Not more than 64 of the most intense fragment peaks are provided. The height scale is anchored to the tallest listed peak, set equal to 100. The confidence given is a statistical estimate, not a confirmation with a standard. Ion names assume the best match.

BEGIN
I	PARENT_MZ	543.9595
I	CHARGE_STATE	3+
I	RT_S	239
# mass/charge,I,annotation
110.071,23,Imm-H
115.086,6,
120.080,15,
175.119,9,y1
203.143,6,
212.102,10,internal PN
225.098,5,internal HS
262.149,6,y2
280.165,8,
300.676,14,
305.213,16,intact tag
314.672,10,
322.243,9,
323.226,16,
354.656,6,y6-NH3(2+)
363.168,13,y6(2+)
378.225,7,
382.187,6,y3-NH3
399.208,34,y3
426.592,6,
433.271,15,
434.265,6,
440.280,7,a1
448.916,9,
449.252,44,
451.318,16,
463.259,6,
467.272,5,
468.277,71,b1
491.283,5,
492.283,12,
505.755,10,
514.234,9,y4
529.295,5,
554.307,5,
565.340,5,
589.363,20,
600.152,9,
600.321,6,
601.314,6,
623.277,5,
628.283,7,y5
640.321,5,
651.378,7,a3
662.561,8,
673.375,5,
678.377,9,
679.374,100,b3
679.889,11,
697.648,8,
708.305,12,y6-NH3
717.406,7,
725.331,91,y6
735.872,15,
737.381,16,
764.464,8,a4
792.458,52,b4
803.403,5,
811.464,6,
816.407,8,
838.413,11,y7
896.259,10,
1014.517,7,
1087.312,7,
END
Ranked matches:
  (+304.21)-YPNILPNDHSR (0.99)
Mods: a TMTpro tag on the N-terminus; Share of listed intensity explained: 55%; Cleavages seen: 9 of 10; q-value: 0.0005; Protein match: Receptor-type tyrosine-protein phosphatase epsilon (PTPRE, P23469); Protein positions: 165-175; Organism: Homo sapiens

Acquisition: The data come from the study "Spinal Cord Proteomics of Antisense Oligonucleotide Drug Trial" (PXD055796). The sample was prepared from Homo sapiens. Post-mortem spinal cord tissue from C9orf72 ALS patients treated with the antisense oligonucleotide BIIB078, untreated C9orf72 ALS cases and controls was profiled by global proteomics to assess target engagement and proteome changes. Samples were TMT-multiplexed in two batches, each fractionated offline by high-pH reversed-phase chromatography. The protease used was trypsin. Fragmentation: HCD; instrument: Orbitrap Astral.